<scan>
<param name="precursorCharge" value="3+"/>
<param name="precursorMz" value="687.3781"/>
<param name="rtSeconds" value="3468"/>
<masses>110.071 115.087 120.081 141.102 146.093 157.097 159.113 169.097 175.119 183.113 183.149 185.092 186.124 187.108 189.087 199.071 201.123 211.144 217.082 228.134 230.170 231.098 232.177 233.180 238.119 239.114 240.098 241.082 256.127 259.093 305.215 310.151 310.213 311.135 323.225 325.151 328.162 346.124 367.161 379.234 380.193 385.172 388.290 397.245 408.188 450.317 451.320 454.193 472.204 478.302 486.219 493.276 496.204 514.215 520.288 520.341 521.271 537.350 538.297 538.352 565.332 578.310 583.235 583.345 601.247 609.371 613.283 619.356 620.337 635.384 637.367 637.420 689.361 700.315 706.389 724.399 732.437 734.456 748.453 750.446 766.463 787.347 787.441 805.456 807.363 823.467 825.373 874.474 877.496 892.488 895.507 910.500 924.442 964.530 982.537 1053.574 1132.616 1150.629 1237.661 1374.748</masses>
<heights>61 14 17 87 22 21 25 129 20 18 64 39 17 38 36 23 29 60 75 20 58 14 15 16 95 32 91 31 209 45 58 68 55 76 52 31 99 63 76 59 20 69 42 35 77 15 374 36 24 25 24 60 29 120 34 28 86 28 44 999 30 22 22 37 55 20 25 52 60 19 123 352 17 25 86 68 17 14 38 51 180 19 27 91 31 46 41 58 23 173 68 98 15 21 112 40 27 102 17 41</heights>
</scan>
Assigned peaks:
internal-AP-CO	141.10
internal-SP-CO	157.10
internal-VS-CO	159.11
internal-AP	169.10
internal-PL-CO	183.15
internal-SP	185.09
internal-VS	187.11
internal-SE-CO	189.09
internal-SE-H2O	199.07
internal-PL	211.14
internal-SE	217.08
internal-EE-CO	231.10
internal-SPA-H2O	238.12
b2-H2O	239.11
b2-NH3	240.10
internal-EE-H2O	241.08
internal-SPA	256.13
internal-EE	259.09
intact tag	305.22
b3-H2O	310.15
internal-PLV	310.21
b3-NH3	311.14
b3	328.16
internal-SEE	346.12
internal-PASE	385.17
internal-PLVS	397.25
b4-NH3	408.19
y1	451.32
internal-PASEE	514.22
b5-H2O	520.29
y2-H2O	520.34
b5-NH3	521.27
b5	538.30
y2	538.35
internal-PLVSVS	583.35
a6	609.37
internal-PASEEV	613.28
b6-H2O	619.36
b6-NH3	620.34
b6	637.37
y3	637.42
b7-H2O	706.39
b7	724.40
y4-H2O	748.45
y4	766.46
b8-H2O	805.46
b8	823.47
y5-H2O	877.50
b9-H2O	892.49
y5	895.51
b9	910.50
y6-H2O	964.53
y6	982.54
y7	1053.57
y8-H2O	1132.62
y8	1150.63
y9	1237.66
Peptide candidates: {"QQAPLVSVSPASEEVSK(tmtpro)": 0.99}
Modified residues: a TMTpro tag on K17 | Formula: C83[13C]7H151N21[15N]2O31 | Calculated mass: 2059.1122 Da | Mass error: +0.1 ppm | Share of listed intensity explained: 80% | Bond coverage: 13 of 16 | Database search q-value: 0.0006

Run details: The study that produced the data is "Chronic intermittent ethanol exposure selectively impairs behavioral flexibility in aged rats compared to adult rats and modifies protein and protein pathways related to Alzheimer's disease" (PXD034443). Sample source (organism): Rattus norvegicus. Conditions of this sample: material: hippocampus; time: young adult (8 weeks old at start); tmt mix: ethanol gavage and water gavage rats; fraction: 13. Digestion: trypsin. Tandem mass spectra were obtained on Q Exactive HF.